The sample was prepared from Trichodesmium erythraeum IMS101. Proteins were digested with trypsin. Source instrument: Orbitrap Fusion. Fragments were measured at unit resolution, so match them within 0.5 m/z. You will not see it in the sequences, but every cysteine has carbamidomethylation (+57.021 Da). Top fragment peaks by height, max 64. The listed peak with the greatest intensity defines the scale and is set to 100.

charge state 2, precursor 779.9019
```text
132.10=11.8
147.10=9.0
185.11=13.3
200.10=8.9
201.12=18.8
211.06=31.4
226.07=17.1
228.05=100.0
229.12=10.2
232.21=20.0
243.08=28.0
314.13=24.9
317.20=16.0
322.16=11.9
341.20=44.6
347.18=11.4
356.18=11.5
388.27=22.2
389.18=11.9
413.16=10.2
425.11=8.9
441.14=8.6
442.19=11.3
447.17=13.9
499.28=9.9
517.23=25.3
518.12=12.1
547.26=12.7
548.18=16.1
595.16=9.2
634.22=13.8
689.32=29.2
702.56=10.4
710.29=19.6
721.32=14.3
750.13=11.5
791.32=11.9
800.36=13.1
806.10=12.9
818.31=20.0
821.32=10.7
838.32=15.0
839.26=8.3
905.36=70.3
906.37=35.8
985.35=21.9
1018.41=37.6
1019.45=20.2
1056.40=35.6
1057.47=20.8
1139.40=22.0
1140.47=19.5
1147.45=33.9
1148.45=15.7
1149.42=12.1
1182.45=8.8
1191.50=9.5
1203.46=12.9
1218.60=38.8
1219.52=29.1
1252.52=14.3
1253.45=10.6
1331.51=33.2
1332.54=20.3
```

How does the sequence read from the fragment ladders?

Precursor m/z 779.9019 at 2+ works out to 1557.789 Da neutral mass.

We read the y series from the C-terminus, starting from water plus a proton (19.018):
y1 147.10: +128.08 = K/Q
y3 317.20: +170.10 = a gap that may be A + V, or G + L/I (this step gives no order)
y4 388.27: +71.07 = A
y5 517.23: +128.96 = E
y7 689.32: +172.09 = a gap that may be A + T, or D + G (this step gives no order)
y8 818.31: +128.99 = E
y9 905.36: +87.05 = S
y10 1018.41: +113.05 = L/I
y11 1147.45: +129.04 = E
y12 1218.60: +71.15 = A
y13 1331.51: +112.91 = L/I
Gap from the last y ion to MH+: 227.29 = a gap that may be A + R, or K/Q + V, or L/I + N (this step gives no order)

The b-ion series, read from the N-terminus, with a start of 1.007 (one proton):
b2 228.05: +227.04 = a gap that may be A + R, or K/Q + V, or L/I + N (this step gives no order)
b3 341.20: +113.15 = L/I

Partial sequence: <227.04>LAELSE<172.09>EA<170.10>(K/Q). L stands for leucine or isoleucine, which have the same mass.

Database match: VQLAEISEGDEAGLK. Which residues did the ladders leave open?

VQ weighs 227.127, for the gap of 227.04.
GD weighs 172.048, for the gap of 172.09.
GL weighs 170.106, for the gap of 170.10.
The whole peptide comes to 1557.789 Da, against 1557.789 measured.

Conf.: confident, 99%
Labelled peaks:
- 147.10: y1
- 200.10: a2
- 211.06: b2-17
- 228.05: b2
- 243.08: y2-17
- 317.20: y3
- 341.20: b3
- 388.27: y4
- 517.23: y5
- 689.32: y7
- 800.36: y8-18
- 818.31: y8
- 905.36: y9
- 906.37: y9+i
- 1018.41: y10
- 1019.45: y10+i
- 1147.45: y11
- 1148.45: y11+i
- 1218.60: y12
- 1219.52: y12+i
- 1331.51: y13
- 1332.54: y13+i